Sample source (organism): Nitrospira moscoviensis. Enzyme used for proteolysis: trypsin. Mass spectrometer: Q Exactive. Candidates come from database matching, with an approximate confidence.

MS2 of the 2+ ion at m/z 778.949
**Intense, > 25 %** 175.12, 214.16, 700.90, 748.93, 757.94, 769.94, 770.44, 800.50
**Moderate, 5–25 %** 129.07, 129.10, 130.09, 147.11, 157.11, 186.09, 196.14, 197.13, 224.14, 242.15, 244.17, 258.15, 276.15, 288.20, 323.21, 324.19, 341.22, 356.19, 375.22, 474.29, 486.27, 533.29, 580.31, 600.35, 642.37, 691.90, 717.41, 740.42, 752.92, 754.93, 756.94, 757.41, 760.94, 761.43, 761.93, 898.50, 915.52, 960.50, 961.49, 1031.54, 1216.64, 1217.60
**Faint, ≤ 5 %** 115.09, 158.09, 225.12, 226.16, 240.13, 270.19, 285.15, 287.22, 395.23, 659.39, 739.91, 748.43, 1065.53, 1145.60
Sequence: RLSERDQLIGTLR, 99%
Mods: none | Calculated mass: 1555.8794 Da | Bonds covered: 7 of 12 | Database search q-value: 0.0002 | Protein match: OmpA-like domain-containing protein (NITMOv2_2507, A0A0K2GD97) | Species: Nitrospira moscoviensis | Precursor neutral mass: 1555.883 Da
Peak labels: {"157.11": "y1-H2O", "158.09": "y1-NH3", "175.12": "y1", "270.19": "b2", "288.20": "y2", "486.27": "b4", "642.37": "b5", "691.90": "b12++", "700.90": "y12++", "757.41": "b6", "769.94": "p-H2O++", "770.44": "p-NH3++", "800.50": "y7", "898.50": "y8-NH3", "915.52": "y8"}
Further peaks fit a co-eluting peptide: QIVANAGGEGSVVVEK, 2+, precursor 778.92. Ions: y1 147.11, b2 242.15, y2 276.15, b3 341.22, y3 375.22, y4 474.29, y7 717.41, y10 960.50, y11 1031.54